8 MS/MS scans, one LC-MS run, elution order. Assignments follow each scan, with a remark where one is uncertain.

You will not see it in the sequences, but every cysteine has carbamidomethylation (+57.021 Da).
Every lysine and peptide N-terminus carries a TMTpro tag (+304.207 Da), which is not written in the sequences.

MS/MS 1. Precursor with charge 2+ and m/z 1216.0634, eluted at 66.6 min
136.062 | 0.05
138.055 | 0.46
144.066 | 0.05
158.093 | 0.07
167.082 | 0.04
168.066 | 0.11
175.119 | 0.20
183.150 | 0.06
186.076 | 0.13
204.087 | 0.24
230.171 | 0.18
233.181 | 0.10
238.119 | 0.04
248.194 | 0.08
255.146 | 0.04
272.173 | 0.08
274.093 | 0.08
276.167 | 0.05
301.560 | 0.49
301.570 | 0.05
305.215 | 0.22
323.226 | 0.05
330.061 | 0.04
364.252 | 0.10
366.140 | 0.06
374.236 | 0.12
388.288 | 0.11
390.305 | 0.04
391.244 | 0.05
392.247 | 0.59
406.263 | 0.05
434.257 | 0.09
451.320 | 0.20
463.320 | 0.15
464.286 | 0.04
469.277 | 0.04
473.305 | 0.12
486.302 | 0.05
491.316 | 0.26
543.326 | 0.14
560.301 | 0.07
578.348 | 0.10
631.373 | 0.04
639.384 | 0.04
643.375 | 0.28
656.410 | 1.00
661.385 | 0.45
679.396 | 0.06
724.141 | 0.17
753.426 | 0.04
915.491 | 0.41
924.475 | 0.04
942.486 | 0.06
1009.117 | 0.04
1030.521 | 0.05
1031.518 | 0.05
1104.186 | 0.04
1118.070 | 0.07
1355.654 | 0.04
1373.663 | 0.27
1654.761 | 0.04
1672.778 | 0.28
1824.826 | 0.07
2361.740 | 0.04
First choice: SVST(+79.97)PSDAGSQDSGDLGPLTR
Estimated confidence: likely
Other candidates: SVSTPS(+79.97)DAGSQDSGDLGPLTR (long shot)
These differ only in where the modification sits.
Organism: Mus musculus
Observed mass: 2430.112 Da
Marked peaks for the first candidate:
136.062 | 0.05 = ?
138.055 | 0.46 = ?
144.066 | 0.05 = ?
158.093 | 0.07 = y1-NH3
167.082 | 0.04 = ?
168.066 | 0.11 = ?
175.119 | 0.20 = y1
183.150 | 0.06 = ?
186.076 | 0.13 = ?
204.087 | 0.24 = ?
230.171 | 0.18 = ?
233.181 | 0.10 = ?
238.119 | 0.04 = ?
248.194 | 0.08 = ?
255.146 | 0.04 = ?
272.173 | 0.08 = ?
274.093 | 0.08 = ?
276.167 | 0.05 = y2
301.560 | 0.49 = ?
301.570 | 0.05 = ?
305.215 | 0.22 = whole tag
323.226 | 0.05 = ?
330.061 | 0.04 = ?
364.252 | 0.10 = a1
366.140 | 0.06 = ?
374.236 | 0.12 = ?
388.288 | 0.11 = ?
390.305 | 0.04 = ?
391.244 | 0.05 = ?
392.247 | 0.59 = b1
406.263 | 0.05 = ?
434.257 | 0.09 = ?
451.320 | 0.20 = ?
463.320 | 0.15 = a2
464.286 | 0.04 = ?
469.277 | 0.04 = y4-NH3
473.305 | 0.12 = b2-H2O
486.302 | 0.05 = y4
491.316 | 0.26 = b2
543.326 | 0.14 = y5
560.301 | 0.07 = ?
578.348 | 0.10 = b3
631.373 | 0.04 = ?
639.384 | 0.04 = y6-NH3
643.375 | 0.28 = ?
656.410 | 1.00 = y6
661.385 | 0.45 = b4-H3PO4
679.396 | 0.06 = ?
724.141 | 0.17 = ?
753.426 | 0.04 = y7-H2O
915.491 | 0.41 = y9
924.475 | 0.04 = ?
942.486 | 0.06 = ?
1009.117 | 0.04 = ?
1030.521 | 0.05 = y10
1031.518 | 0.05 = y10 M+1
1104.186 | 0.04 = ?
1118.070 | 0.07 = ?
1355.654 | 0.04 = y14-H2O
1373.663 | 0.27 = y14
1654.761 | 0.04 = y17-H2O
1672.778 | 0.28 = y17
1824.826 | 0.07 = ?
2361.740 | 0.04 = ?

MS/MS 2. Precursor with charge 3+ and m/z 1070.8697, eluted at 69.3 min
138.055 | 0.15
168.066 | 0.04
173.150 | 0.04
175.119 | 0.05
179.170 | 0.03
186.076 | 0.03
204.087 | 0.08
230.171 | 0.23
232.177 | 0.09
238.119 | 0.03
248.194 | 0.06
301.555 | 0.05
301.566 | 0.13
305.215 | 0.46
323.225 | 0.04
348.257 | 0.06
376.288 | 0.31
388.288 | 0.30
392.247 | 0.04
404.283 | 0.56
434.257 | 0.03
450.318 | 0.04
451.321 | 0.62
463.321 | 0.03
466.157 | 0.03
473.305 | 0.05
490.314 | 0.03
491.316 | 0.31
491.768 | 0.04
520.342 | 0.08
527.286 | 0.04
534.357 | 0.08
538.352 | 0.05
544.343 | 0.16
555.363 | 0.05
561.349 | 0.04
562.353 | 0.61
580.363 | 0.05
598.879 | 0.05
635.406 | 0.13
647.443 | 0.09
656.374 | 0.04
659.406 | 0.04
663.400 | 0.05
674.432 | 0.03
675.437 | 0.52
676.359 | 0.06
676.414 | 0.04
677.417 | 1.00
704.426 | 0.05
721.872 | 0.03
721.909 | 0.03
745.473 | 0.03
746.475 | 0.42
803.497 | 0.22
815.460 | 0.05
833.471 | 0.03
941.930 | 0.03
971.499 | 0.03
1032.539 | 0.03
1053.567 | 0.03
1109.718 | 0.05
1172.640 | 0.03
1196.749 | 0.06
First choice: VSALAGPS(+79.97)SDDENEEESKPEK
Estimated confidence: toss-up
Other candidates: VSALAGPSS(+79.97)DDENEEESKPEK (toss-up)
These differ only in where the modification sits.
Organism: Mus musculus
Observed mass: 3209.587 Da
Marked peaks for the first candidate:
138.055 | 0.15 = ?
168.066 | 0.04 = ?
173.150 | 0.04 = ?
175.119 | 0.05 = ?
179.170 | 0.03 = ?
186.076 | 0.03 = ?
204.087 | 0.08 = ?
230.171 | 0.23 = ?
232.177 | 0.09 = ?
238.119 | 0.03 = ?
248.194 | 0.06 = ?
301.555 | 0.05 = ?
301.566 | 0.13 = ?
305.215 | 0.46 = whole tag
323.225 | 0.04 = ?
348.257 | 0.06 = ?
376.288 | 0.31 = a1
388.288 | 0.30 = ?
392.247 | 0.04 = ?
404.283 | 0.56 = b1
434.257 | 0.03 = ?
450.318 | 0.04 = ?
451.321 | 0.62 = y1
463.321 | 0.03 = a2
466.157 | 0.03 = ?
473.305 | 0.05 = b2-H2O
490.314 | 0.03 = ?
491.316 | 0.31 = b2
491.768 | 0.04 = ?
520.342 | 0.08 = int(SK)
527.286 | 0.04 = ?
534.357 | 0.08 = a3
538.352 | 0.05 = ?
544.343 | 0.16 = b3-H2O
555.363 | 0.05 = y4++
561.349 | 0.04 = ?
562.353 | 0.61 = b3
580.363 | 0.05 = y2
598.879 | 0.05 = y5++
635.406 | 0.13 = ?
647.443 | 0.09 = a4
656.374 | 0.04 = ?
659.406 | 0.04 = y3-H2O
663.400 | 0.05 = y6++
674.432 | 0.03 = ?
675.437 | 0.52 = b4
676.359 | 0.06 = ?
676.414 | 0.04 = ?
677.417 | 1.00 = y3
704.426 | 0.05 = ?
721.872 | 0.03 = ?
721.909 | 0.03 = ?
745.473 | 0.03 = ?
746.475 | 0.42 = b5
803.497 | 0.22 = b6
815.460 | 0.05 = ?
833.471 | 0.03 = ?
941.930 | 0.03 = ?
971.499 | 0.03 = y11++
1032.539 | 0.03 = ?
1053.567 | 0.03 = ?
1109.718 | 0.05 = y4
1172.640 | 0.03 = ?
1196.749 | 0.06 = y5

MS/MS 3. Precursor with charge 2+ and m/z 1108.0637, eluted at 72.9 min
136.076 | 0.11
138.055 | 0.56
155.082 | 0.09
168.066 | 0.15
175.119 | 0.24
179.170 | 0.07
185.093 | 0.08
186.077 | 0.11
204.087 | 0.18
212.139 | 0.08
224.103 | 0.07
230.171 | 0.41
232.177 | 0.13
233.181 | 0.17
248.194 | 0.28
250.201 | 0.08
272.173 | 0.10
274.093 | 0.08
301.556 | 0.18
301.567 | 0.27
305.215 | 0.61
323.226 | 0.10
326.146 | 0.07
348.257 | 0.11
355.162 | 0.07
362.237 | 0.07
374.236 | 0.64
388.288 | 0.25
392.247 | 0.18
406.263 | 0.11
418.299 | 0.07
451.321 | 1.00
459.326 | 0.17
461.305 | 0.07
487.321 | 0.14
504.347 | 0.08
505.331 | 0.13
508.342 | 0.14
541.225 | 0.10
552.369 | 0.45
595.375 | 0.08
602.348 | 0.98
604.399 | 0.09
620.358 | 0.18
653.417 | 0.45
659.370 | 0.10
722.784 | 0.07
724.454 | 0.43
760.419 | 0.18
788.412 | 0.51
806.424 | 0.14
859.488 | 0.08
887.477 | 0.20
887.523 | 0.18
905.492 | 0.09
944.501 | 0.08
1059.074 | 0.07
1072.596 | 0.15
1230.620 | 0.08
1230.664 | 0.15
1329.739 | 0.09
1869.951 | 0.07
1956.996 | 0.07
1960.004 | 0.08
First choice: S(+79.97)LDGEVGTGQYATTK
Estimated confidence: near certain
Other candidates: none found
Modifications: phosphorylation on S1
Observed mass: 2214.113 Da
Residues whose order the peaks leave open: S1-E5, G7-T8, G9-Q10
Marked peaks:
136.076 | 0.11 = Y immonium
138.055 | 0.56 = ?
155.082 | 0.09 = ?
168.066 | 0.15 = ?
175.119 | 0.24 = ?
179.170 | 0.07 = ?
185.093 | 0.08 = ?
186.077 | 0.11 = ?
204.087 | 0.18 = ?
212.139 | 0.08 = ?
224.103 | 0.07 = ?
230.171 | 0.41 = ?
232.177 | 0.13 = ?
233.181 | 0.17 = ?
248.194 | 0.28 = ?
250.201 | 0.08 = ?
272.173 | 0.10 = ?
274.093 | 0.08 = ?
301.556 | 0.18 = ?
301.567 | 0.27 = ?
305.215 | 0.61 = whole tag
323.226 | 0.10 = ?
326.146 | 0.07 = ?
348.257 | 0.11 = ?
355.162 | 0.07 = ?
362.237 | 0.07 = ?
374.236 | 0.64 = ?
388.288 | 0.25 = ?
392.247 | 0.18 = ?
406.263 | 0.11 = ?
418.299 | 0.07 = ?
451.321 | 1.00 = y1
459.326 | 0.17 = ?
461.305 | 0.07 = ?
487.321 | 0.14 = b2-H3PO4
504.347 | 0.08 = ?
505.331 | 0.13 = ?
508.342 | 0.14 = ?
541.225 | 0.10 = ?
552.369 | 0.45 = y2
595.375 | 0.08 = ?
602.348 | 0.98 = b3-H3PO4
604.399 | 0.09 = ?
620.358 | 0.18 = ?
653.417 | 0.45 = y3
659.370 | 0.10 = b4-H3PO4
722.784 | 0.07 = ?
724.454 | 0.43 = y4
760.419 | 0.18 = ?
788.412 | 0.51 = b5-H3PO4
806.424 | 0.14 = ?
859.488 | 0.08 = ?
887.477 | 0.20 = b6-H3PO4
887.523 | 0.18 = y5
905.492 | 0.09 = ?
944.501 | 0.08 = b7-H3PO4
1059.074 | 0.07 = p-H3PO4++
1072.596 | 0.15 = y7
1230.620 | 0.08 = b10-H3PO4
1230.664 | 0.15 = y9
1329.739 | 0.09 = y10
1869.951 | 0.07 = ?
1956.996 | 0.07 = ?
1960.004 | 0.08 = ?

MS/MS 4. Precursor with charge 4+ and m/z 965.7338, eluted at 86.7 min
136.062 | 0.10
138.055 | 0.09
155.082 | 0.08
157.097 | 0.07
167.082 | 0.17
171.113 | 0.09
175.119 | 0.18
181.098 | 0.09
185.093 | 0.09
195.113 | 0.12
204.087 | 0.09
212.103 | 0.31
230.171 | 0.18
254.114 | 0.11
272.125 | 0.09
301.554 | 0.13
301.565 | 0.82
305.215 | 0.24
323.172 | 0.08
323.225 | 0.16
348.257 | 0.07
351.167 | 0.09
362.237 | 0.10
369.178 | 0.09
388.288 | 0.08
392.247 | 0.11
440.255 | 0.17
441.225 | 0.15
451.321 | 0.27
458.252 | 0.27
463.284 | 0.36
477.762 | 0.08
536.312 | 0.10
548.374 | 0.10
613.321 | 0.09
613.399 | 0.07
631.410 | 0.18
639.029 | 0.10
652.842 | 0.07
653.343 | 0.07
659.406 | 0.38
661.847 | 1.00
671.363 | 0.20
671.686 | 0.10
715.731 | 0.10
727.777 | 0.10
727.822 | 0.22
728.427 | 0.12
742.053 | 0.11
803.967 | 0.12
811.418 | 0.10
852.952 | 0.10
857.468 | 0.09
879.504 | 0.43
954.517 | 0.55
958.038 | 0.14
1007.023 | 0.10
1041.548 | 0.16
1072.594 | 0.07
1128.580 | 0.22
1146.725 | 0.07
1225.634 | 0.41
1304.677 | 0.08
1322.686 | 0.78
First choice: GTPVHT(+79.97)PKES(+79.97)PAGTPNPTPPSSPSVGGVPWR
Estimated confidence: likely
Other candidates: GTPVHT(+79.97)PKESPAGT(+79.97)PNPTPPSSPSVGGVPWR (long shot)
These differ only in where the modification sits.
Organism: Mus musculus
Observed mass: 3858.906 Da
Marked peaks for the first candidate:
136.062 | 0.10 = ?
138.055 | 0.09 = ?
155.082 | 0.08 = ?
157.097 | 0.07 = int(VG)
167.082 | 0.17 = int(PS-H2O)
171.113 | 0.09 = ?
175.119 | 0.18 = y1
181.098 | 0.09 = ?
185.093 | 0.09 = int(PS)
195.113 | 0.12 = int(PP)
204.087 | 0.09 = ?
212.103 | 0.31 = int(PN)
230.171 | 0.18 = ?
254.114 | 0.11 = int(PSS-H2O)
272.125 | 0.09 = int(PSS)
301.554 | 0.13 = ?
301.565 | 0.82 = ?
305.215 | 0.24 = whole tag
323.172 | 0.08 = ?
323.225 | 0.16 = ?
348.257 | 0.07 = ?
351.167 | 0.09 = ?
362.237 | 0.10 = b1
369.178 | 0.09 = int(PPSS)
388.288 | 0.08 = ?
392.247 | 0.11 = ?
440.255 | 0.17 = b6-H3PO4++
441.225 | 0.15 = y3-NH3
451.321 | 0.27 = ?
458.252 | 0.27 = y3
463.284 | 0.36 = b2
477.762 | 0.08 = y9++
536.312 | 0.10 = ?
548.374 | 0.10 = ?
613.321 | 0.09 = y12++
613.399 | 0.07 = ?
631.410 | 0.18 = a4
639.029 | 0.10 = ?
652.842 | 0.07 = y13-H2O++
653.343 | 0.07 = y13-H2O++ M+1
659.406 | 0.38 = b4
661.847 | 1.00 = y13++
671.363 | 0.20 = y6
671.686 | 0.10 = ?
715.731 | 0.10 = ?
727.777 | 0.10 = ?
727.822 | 0.22 = ?
728.427 | 0.12 = ?
742.053 | 0.11 = ?
803.967 | 0.12 = ?
811.418 | 0.10 = ?
852.952 | 0.10 = b10-H3PO4++
857.468 | 0.09 = y8
879.504 | 0.43 = b6-H3PO4
954.517 | 0.55 = y9
958.038 | 0.14 = ?
1007.023 | 0.10 = ?
1041.548 | 0.16 = y10
1072.594 | 0.07 = ?
1128.580 | 0.22 = y11
1146.725 | 0.07 = ?
1225.634 | 0.41 = y12
1304.677 | 0.08 = y13-H2O
1322.686 | 0.78 = y13

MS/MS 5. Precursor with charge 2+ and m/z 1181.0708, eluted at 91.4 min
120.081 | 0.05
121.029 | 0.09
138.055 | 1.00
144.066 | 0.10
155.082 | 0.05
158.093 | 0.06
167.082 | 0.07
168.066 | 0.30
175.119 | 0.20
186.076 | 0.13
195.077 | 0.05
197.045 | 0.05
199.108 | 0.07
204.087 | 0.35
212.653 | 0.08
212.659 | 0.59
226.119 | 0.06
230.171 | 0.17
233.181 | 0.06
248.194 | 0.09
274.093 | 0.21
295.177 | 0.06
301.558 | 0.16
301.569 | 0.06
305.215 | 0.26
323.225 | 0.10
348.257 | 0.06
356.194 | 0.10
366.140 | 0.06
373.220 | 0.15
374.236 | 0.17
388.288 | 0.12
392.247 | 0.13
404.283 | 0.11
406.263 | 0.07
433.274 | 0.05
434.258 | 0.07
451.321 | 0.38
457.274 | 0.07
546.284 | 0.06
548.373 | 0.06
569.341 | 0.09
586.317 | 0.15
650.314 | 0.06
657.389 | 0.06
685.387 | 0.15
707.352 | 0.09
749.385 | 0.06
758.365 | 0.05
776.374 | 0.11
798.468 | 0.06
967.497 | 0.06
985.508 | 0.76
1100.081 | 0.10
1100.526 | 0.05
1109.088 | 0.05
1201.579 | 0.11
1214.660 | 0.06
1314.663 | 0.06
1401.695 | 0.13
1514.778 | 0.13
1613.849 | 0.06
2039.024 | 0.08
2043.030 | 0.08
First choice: S(+79.97)M(+15.99)EVLSITDAGSGGSPVPTR
Estimated confidence: near certain
Other candidates: none found
Modifications: phosphorylation on S1 and oxidation on M2
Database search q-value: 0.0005
Organism: Mus musculus
Observed mass: 2360.127 Da
Residues whose order the peaks leave open: S1-E3, A10-S15, P16-V17, P18-T19
Marked peaks:
120.081 | 0.05 = ?
121.029 | 0.09 = ?
138.055 | 1.00 = ?
144.066 | 0.10 = ?
155.082 | 0.05 = ?
158.093 | 0.06 = y1-NH3
167.082 | 0.07 = ?
168.066 | 0.30 = ?
175.119 | 0.20 = y1
186.076 | 0.13 = ?
195.077 | 0.05 = ?
197.045 | 0.05 = ?
199.108 | 0.07 = ?
204.087 | 0.35 = ?
212.653 | 0.08 = ?
212.659 | 0.59 = ?
226.119 | 0.06 = ?
230.171 | 0.17 = ?
233.181 | 0.06 = ?
248.194 | 0.09 = ?
274.093 | 0.21 = ?
295.177 | 0.06 = ?
301.558 | 0.16 = ?
301.569 | 0.06 = ?
305.215 | 0.26 = whole tag
323.225 | 0.10 = ?
348.257 | 0.06 = ?
356.194 | 0.10 = y3-NH3
366.140 | 0.06 = ?
373.220 | 0.15 = y3
374.236 | 0.17 = ?
388.288 | 0.12 = ?
392.247 | 0.13 = ?
404.283 | 0.11 = ?
406.263 | 0.07 = ?
433.274 | 0.05 = ?
434.258 | 0.07 = ?
451.321 | 0.38 = ?
457.274 | 0.07 = ?
546.284 | 0.06 = ?
548.373 | 0.06 = ?
569.341 | 0.09 = y5
586.317 | 0.15 = ?
650.314 | 0.06 = b3-H3PO4
657.389 | 0.06 = ?
685.387 | 0.15 = ?
707.352 | 0.09 = ?
749.385 | 0.06 = b4-H3PO4
758.365 | 0.05 = ?
776.374 | 0.11 = ?
798.468 | 0.06 = ?
967.497 | 0.06 = y11-H2O
985.508 | 0.76 = y11
1100.081 | 0.10 = ?
1100.526 | 0.05 = y12
1109.088 | 0.05 = ?
1201.579 | 0.11 = y13
1214.660 | 0.06 = ?
1314.663 | 0.06 = y14
1401.695 | 0.13 = y15
1514.778 | 0.13 = y16
1613.849 | 0.06 = y17
2039.024 | 0.08 = ?
2043.030 | 0.08 = ?

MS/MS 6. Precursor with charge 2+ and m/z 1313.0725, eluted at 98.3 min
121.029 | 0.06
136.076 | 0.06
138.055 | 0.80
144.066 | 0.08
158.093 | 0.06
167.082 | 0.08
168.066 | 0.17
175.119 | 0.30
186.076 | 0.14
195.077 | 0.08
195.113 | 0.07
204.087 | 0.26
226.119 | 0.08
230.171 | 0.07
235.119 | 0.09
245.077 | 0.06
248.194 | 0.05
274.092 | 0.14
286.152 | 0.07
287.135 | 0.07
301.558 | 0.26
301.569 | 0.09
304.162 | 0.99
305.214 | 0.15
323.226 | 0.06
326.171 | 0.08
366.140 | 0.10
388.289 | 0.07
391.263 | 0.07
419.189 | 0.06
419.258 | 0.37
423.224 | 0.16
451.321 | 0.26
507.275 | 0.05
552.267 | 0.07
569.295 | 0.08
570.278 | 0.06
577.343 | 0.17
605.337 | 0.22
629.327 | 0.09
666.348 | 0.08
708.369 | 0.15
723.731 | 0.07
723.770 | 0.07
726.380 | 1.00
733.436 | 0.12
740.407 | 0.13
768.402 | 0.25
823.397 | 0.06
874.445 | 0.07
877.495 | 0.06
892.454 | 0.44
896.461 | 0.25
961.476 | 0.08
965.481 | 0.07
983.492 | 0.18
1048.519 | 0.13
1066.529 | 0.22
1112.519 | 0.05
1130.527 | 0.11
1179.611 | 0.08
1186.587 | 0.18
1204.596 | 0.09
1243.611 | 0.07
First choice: NWYQSM(+15.99)IPQS(+79.97)PS(+79.97)PPLDER
Estimated confidence: near certain
Other candidates: none found
Modifications: oxidation on M6, phosphorylation on S10 and phosphorylation on S12
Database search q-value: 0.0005
Organism: Mus musculus
Observed mass: 2624.130 Da
Residues whose order the peaks leave open: P8-S12, P14-L15
Marked peaks:
121.029 | 0.06 = ?
136.076 | 0.06 = Y immonium
138.055 | 0.80 = ?
144.066 | 0.08 = ?
158.093 | 0.06 = y1-NH3
167.082 | 0.08 = ?
168.066 | 0.17 = ?
175.119 | 0.30 = y1
186.076 | 0.14 = ?
195.077 | 0.08 = ?
195.113 | 0.07 = int(PP)
204.087 | 0.26 = ?
226.119 | 0.08 = int(PQ)
230.171 | 0.07 = ?
235.119 | 0.09 = ?
245.077 | 0.06 = int(DE)
248.194 | 0.05 = ?
274.092 | 0.14 = ?
286.152 | 0.07 = y2-H2O
287.135 | 0.07 = y2-NH3
301.558 | 0.26 = ?
301.569 | 0.09 = ?
304.162 | 0.99 = y2
305.214 | 0.15 = whole tag
323.226 | 0.06 = ?
326.171 | 0.08 = int(PLD)
366.140 | 0.10 = ?
388.289 | 0.07 = ?
391.263 | 0.07 = a1
419.189 | 0.06 = y3
419.258 | 0.37 = b1
423.224 | 0.16 = int(PPLD)
451.321 | 0.26 = ?
507.275 | 0.05 = ?
552.267 | 0.07 = int(PPLDE)
569.295 | 0.08 = ?
570.278 | 0.06 = ?
577.343 | 0.17 = a2
605.337 | 0.22 = b2
629.327 | 0.09 = y5
666.348 | 0.08 = ?
708.369 | 0.15 = y6-H2O
723.731 | 0.07 = ?
723.770 | 0.07 = ?
726.380 | 1.00 = y6
733.436 | 0.12 = ?
740.407 | 0.13 = a3
768.402 | 0.25 = b3
823.397 | 0.06 = ?
874.445 | 0.07 = ?
877.495 | 0.06 = ?
892.454 | 0.44 = y8-H3PO4
896.461 | 0.25 = b4
961.476 | 0.08 = ?
965.481 | 0.07 = b5-H2O
983.492 | 0.18 = b5
1048.519 | 0.13 = ?
1066.529 | 0.22 = b6-CH4SO
1112.519 | 0.05 = b6-H2O
1130.527 | 0.11 = b6
1179.611 | 0.08 = b7-CH4SO
1186.587 | 0.18 = ?
1204.596 | 0.09 = ?
1243.611 | 0.07 = b7

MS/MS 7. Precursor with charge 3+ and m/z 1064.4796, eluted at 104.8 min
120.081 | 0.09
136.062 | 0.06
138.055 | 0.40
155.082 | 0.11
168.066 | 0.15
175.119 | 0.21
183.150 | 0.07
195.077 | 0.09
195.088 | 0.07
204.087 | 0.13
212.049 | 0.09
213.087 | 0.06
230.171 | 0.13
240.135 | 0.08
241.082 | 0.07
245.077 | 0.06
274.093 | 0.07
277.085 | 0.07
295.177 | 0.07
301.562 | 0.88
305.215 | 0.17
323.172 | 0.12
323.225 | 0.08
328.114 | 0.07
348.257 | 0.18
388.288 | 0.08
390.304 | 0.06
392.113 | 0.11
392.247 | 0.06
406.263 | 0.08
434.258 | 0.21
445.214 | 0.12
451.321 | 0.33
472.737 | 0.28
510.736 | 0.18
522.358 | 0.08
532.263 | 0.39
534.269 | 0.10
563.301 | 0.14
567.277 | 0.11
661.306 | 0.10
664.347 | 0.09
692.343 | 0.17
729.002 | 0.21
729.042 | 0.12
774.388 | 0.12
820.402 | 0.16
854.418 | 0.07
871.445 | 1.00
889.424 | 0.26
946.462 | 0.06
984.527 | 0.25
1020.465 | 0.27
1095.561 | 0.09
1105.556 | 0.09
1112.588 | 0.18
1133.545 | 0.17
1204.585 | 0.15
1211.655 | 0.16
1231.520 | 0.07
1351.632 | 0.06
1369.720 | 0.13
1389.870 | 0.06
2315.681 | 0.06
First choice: EEEQS(+79.97)MLAM(+15.99)EDEGTVQLPLEGHYR
Estimated confidence: near certain
Other candidates: none found
Modifications: phosphorylation on S5 and oxidation on M9
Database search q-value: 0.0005
Organism: Mus musculus
Observed mass: 3190.417 Da
Residues whose order the peaks leave open: S5-L7, A8-E12, G13-T14, G21-Y23
Marked peaks:
120.081 | 0.09 = ?
136.062 | 0.06 = ?
138.055 | 0.40 = ?
155.082 | 0.11 = ?
168.066 | 0.15 = ?
175.119 | 0.21 = y1
183.150 | 0.07 = ?
195.077 | 0.09 = ?
195.088 | 0.07 = int(GH)
204.087 | 0.13 = ?
212.049 | 0.09 = ?
213.087 | 0.06 = ?
230.171 | 0.13 = ?
240.135 | 0.08 = ?
241.082 | 0.07 = ?
245.077 | 0.06 = int(ED)
274.093 | 0.07 = ?
277.085 | 0.07 = int(M(+15.99)E)
295.177 | 0.07 = ?
301.562 | 0.88 = ?
305.215 | 0.17 = whole tag
323.172 | 0.12 = ?
323.225 | 0.08 = ?
328.114 | 0.07 = ?
348.257 | 0.18 = ?
388.288 | 0.08 = ?
390.304 | 0.06 = ?
392.113 | 0.11 = int(M(+15.99)ED)
392.247 | 0.06 = ?
406.263 | 0.08 = a1
434.258 | 0.21 = b1
445.214 | 0.12 = ?
451.321 | 0.33 = ?
472.737 | 0.28 = ?
510.736 | 0.18 = ?
522.358 | 0.08 = ?
532.263 | 0.39 = y4
534.269 | 0.10 = int(PLEGH)
563.301 | 0.14 = b2
567.277 | 0.11 = ?
661.306 | 0.10 = y5
664.347 | 0.09 = a3
692.343 | 0.17 = b3
729.002 | 0.21 = ?
729.042 | 0.12 = ?
774.388 | 0.12 = y6
820.402 | 0.16 = b4
854.418 | 0.07 = y7-NH3
871.445 | 1.00 = y7
889.424 | 0.26 = b5-H3PO4
946.462 | 0.06 = ?
984.527 | 0.25 = y8
1020.465 | 0.27 = b6-H3PO4
1095.561 | 0.09 = y9-NH3
1105.556 | 0.09 = ?
1112.588 | 0.18 = y9
1133.545 | 0.17 = b7-H3PO4
1204.585 | 0.15 = b8-H3PO4
1211.655 | 0.16 = y10
1231.520 | 0.07 = b7
1351.632 | 0.06 = b9-H3PO4
1369.720 | 0.13 = y12
1389.870 | 0.06 = ?
2315.681 | 0.06 = ?

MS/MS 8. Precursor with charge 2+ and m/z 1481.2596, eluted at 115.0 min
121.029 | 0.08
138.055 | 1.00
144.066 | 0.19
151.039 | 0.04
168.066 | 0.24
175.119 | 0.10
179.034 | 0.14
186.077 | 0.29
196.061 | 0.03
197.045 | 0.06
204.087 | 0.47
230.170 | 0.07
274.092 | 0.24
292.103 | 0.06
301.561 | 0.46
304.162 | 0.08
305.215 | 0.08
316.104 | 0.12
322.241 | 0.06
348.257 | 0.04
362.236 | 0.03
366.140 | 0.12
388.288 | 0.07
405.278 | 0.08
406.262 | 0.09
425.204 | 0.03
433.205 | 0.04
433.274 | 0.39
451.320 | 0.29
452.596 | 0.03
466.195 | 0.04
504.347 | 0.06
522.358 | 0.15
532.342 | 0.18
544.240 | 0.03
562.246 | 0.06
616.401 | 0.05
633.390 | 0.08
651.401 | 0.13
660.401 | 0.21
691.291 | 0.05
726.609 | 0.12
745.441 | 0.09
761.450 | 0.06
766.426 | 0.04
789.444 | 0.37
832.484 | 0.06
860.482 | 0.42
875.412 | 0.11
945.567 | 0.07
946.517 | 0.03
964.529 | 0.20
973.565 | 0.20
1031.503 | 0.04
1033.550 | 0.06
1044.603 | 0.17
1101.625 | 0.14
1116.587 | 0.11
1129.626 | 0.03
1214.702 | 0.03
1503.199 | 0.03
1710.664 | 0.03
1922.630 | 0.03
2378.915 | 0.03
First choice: QVQEAIAGISSAAQATS(+79.97)PTDEAK
Estimated confidence: very likely
Other candidates: none found
Modifications: phosphorylation on S17
Organism: Mus musculus
Observed mass: 2960.505 Da
Residues whose order the peaks leave open: S10-S17, P18-T19
Marked peaks:
121.029 | 0.08 = ?
138.055 | 1.00 = ?
144.066 | 0.19 = ?
151.039 | 0.04 = ?
168.066 | 0.24 = ?
175.119 | 0.10 = ?
179.034 | 0.14 = ?
186.077 | 0.29 = ?
196.061 | 0.03 = ?
197.045 | 0.06 = ?
204.087 | 0.47 = ?
230.170 | 0.07 = ?
274.092 | 0.24 = ?
292.103 | 0.06 = ?
301.561 | 0.46 = ?
304.162 | 0.08 = ?
305.215 | 0.08 = whole tag
316.104 | 0.12 = ?
322.241 | 0.06 = ?
348.257 | 0.04 = ?
362.236 | 0.03 = ?
366.140 | 0.12 = ?
388.288 | 0.07 = ?
405.278 | 0.08 = a1
406.262 | 0.09 = ?
425.204 | 0.03 = ?
433.205 | 0.04 = ?
433.274 | 0.39 = b1
451.320 | 0.29 = y1
452.596 | 0.03 = ?
466.195 | 0.04 = ?
504.347 | 0.06 = a2
522.358 | 0.15 = y2
532.342 | 0.18 = b2
544.240 | 0.03 = ?
562.246 | 0.06 = ?
616.401 | 0.05 = ?
633.390 | 0.08 = y3-H2O
651.401 | 0.13 = y3
660.401 | 0.21 = b3
691.291 | 0.05 = ?
726.609 | 0.12 = ?
745.441 | 0.09 = ?
761.450 | 0.06 = a4
766.426 | 0.04 = y4
789.444 | 0.37 = b4
832.484 | 0.06 = a5
860.482 | 0.42 = b5
875.412 | 0.11 = ?
945.567 | 0.07 = a6
946.517 | 0.03 = y6-H2O
964.529 | 0.20 = y6
973.565 | 0.20 = b6
1031.503 | 0.04 = ?
1033.550 | 0.06 = y7-H3PO4
1044.603 | 0.17 = b7
1101.625 | 0.14 = b8
1116.587 | 0.11 = ?
1129.626 | 0.03 = ?
1214.702 | 0.03 = b9
1503.199 | 0.03 = ?
1710.664 | 0.03 = ?
1922.630 | 0.03 = ?
2378.915 | 0.03 = ?

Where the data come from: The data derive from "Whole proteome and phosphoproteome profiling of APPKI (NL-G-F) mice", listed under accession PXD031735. The origin of the sample is Mus musculus. Sample conditions: material: brain. Proteins were cut into peptides with trypsin. The measurements used Q Exactive HF as the mass spectrometer and HCD for fragmentation.